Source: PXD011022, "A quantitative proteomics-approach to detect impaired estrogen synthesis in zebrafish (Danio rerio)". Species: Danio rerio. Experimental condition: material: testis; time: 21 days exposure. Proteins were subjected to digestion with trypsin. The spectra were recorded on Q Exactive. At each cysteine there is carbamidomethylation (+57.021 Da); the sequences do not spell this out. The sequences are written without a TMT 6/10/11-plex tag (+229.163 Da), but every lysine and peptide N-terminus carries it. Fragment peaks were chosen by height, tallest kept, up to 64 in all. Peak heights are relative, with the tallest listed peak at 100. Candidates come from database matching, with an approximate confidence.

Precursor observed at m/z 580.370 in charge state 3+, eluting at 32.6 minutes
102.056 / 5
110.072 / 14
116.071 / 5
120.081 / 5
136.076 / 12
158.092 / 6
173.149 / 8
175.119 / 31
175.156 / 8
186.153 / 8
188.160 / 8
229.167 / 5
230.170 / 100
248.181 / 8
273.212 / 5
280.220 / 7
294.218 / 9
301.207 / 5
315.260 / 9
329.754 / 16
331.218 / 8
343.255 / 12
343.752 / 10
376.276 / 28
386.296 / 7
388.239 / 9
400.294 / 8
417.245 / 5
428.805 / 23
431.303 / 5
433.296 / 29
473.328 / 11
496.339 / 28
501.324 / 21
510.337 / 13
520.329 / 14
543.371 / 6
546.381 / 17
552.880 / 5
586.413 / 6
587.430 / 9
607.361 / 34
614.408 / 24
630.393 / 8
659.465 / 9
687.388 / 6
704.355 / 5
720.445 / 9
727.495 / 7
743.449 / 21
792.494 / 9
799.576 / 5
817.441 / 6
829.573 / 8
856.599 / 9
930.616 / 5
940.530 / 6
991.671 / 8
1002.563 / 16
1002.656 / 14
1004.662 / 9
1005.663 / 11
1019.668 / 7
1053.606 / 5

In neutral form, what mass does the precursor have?
That works out to 1738.088 Da: (m/z − 1.00728) × 3.

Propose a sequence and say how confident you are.
#1 KVLGYISSGK, probability 0.99

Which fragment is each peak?
376.28: y1; 433.30: y2; 520.33: y3; 607.36: y4; 720.45: y5; 940.53: y7; 1053.61: y8; 587.43: b1; 294.22: b1++; 343.75: b2++; 799.58: b3; 400.29: b3++; 856.60: b4; 428.81: b4++; 1019.67: b5; 510.34: b5++; 991.67: a5; 136.08: immonium Y; 230.17: whole tag
Probably mixed in: LLSAEIER, 2+, precursor 580.35. Ions: 175.12: y1; 417.25: y3; 543.37: b3; 614.41: b4; 704.36: y6; 743.45: b5; 817.44: y7